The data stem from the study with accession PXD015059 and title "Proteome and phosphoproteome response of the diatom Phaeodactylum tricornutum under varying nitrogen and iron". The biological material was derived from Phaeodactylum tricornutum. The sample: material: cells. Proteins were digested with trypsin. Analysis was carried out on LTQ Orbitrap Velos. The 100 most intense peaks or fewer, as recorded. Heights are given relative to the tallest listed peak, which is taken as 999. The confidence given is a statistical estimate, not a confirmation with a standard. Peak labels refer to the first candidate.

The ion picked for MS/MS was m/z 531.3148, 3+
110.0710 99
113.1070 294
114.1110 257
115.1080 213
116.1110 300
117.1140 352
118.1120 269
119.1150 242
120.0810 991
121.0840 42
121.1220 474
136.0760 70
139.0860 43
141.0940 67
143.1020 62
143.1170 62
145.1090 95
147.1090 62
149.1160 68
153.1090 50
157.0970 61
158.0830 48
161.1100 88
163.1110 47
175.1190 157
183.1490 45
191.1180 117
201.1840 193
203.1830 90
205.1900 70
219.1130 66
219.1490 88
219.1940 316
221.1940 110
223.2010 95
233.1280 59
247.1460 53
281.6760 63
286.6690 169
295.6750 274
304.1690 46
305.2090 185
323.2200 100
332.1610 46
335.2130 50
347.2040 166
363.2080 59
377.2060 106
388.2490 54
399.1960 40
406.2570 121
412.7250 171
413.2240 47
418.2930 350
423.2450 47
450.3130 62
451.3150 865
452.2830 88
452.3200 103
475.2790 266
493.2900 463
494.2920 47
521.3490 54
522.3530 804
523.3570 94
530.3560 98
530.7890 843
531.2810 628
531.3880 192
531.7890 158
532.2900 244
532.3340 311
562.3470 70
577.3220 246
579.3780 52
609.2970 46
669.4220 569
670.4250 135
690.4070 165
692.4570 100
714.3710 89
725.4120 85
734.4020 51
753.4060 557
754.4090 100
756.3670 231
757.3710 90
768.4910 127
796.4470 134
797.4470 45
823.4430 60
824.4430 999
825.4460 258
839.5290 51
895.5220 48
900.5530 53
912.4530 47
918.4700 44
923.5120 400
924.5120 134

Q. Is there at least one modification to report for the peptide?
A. Yes, it is modified: an iTRAQ 8-plex tag on the N-terminus and an iTRAQ 8-plex tag on K9.

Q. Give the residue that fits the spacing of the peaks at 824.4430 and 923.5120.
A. Subtraction gives 99.0690, which matches the residue mass of valine (V) (99.0684).

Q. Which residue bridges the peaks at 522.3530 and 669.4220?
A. The gap comes to 147.0690. The residue that fits is phenylalanine (F), residue mass 147.0684.

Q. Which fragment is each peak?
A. tag reporter 113.1070, tag reporter 114.1110, tag reporter 115.1080, tag reporter 116.1110, tag reporter 117.1140, tag reporter 118.1120, tag reporter 119.1150, tag reporter 121.1220, immonium Y 136.0760, int(FA-28) 191.1180, int(FA) 219.1130, whole tag 305.2090, int(PYA) 332.1610, y3^2+ 335.2130, b1 406.2570, y1 451.3150, y1 isotope 452.3200, b2-18 475.2790, b2 493.2900, b2 isotope 494.2920, y2 522.3530, y2 isotope 523.3570, a3 562.3470, y3 669.4220, y3 isotope 670.4250, a4 725.4120, b4 753.4060, b4 isotope 754.4090, y4 768.4910, a5 796.4470, a5 isotope 797.4470, b5 824.4430, b5 isotope 825.4460, y5 839.5290, a6 895.5220, b6 923.5120, b6 isotope 924.5120

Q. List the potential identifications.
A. (+304.21)-TSPYAVFAK(+304.21) 0.99

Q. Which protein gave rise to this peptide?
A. Uncharacterized protein (PHATRDRAFT_50598, B7GEM5), residues 517 to 525.

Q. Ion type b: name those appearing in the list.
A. b1, b2, b4, b5 and b6.